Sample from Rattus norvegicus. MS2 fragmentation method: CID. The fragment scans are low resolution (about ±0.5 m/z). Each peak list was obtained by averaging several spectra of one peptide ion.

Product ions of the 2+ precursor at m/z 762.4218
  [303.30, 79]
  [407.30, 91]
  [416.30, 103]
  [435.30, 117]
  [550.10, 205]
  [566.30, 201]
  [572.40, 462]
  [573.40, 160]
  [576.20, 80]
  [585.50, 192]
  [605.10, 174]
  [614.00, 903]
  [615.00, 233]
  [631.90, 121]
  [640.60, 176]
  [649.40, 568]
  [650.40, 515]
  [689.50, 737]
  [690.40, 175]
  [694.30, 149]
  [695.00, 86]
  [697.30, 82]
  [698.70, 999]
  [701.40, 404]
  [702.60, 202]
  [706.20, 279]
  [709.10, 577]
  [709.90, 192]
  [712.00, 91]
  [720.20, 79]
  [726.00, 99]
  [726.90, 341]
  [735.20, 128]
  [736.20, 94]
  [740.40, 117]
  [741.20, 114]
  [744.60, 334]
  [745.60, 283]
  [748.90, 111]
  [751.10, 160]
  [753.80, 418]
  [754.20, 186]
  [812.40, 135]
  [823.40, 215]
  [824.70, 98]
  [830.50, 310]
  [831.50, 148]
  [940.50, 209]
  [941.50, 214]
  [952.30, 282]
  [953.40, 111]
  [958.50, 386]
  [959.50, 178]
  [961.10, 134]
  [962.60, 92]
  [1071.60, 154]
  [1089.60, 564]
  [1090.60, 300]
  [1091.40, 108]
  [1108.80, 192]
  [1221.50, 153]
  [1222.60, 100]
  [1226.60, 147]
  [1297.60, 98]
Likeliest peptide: LLAHMQEEGVIRK
ID confidence: very high, 99%
Other contenders: none found
Calculated mass: 1522.8290 Da
Bonds covered: 10 of 12
Organism: Rattus norvegicus
Stretches of unproven order: G9-V10
Matched peaks:
  [303.30, 79] y2
  [407.30, 91] a4
  [416.30, 103] y3
  [435.30, 117] b4
  [550.10, 205] ?
  [566.30, 201] b5
  [572.40, 462] y5
  [573.40, 160] y5 13C
  [576.20, 80] ?
  [585.50, 192] ?
  [605.10, 174] ?
  [614.00, 903] y10^2
  [615.00, 233] ?
  [631.90, 121] ?
  [640.60, 176] ?
  [649.40, 568] y11^2
  [650.40, 515] ?
  [689.50, 737] b12^2
  [690.40, 175] ?
  [694.30, 149] b6
  [695.00, 86] ?
  [697.30, 82] ?
  [698.70, 999] ?
  [701.40, 404] y6
  [702.60, 202] y6 13C
  [706.20, 279] ?
  [709.10, 577] ?
  [709.90, 192] ?
  [712.00, 91] ?
  [720.20, 79] ?
  [726.00, 99] ?
  [726.90, 341] ?
  [735.20, 128] ?
  [736.20, 94] ?
  [740.40, 117] ?
  [741.20, 114] ?
  [744.60, 334] ?
  [745.60, 283] ?
  [748.90, 111] ?
  [751.10, 160] ?
  [753.80, 418] parent-H2O^2
  [754.20, 186] ?
  [812.40, 135] ?
  [823.40, 215] b7
  [824.70, 98] ?
  [830.50, 310] y7
  [831.50, 148] y7 13C
  [940.50, 209] y8-H2O
  [941.50, 214] y8-NH3
  [952.30, 282] b8
  [953.40, 111] b8 13C
  [958.50, 386] y8
  [959.50, 178] y8 13C
  [961.10, 134] ?
  [962.60, 92] ?
  [1071.60, 154] y9-H2O
  [1089.60, 564] y9
  [1090.60, 300] y9 13C
  [1091.40, 108] ?
  [1108.80, 192] ?
  [1221.50, 153] b11
  [1222.60, 100] b11 13C
  [1226.60, 147] y10
  [1297.60, 98] y11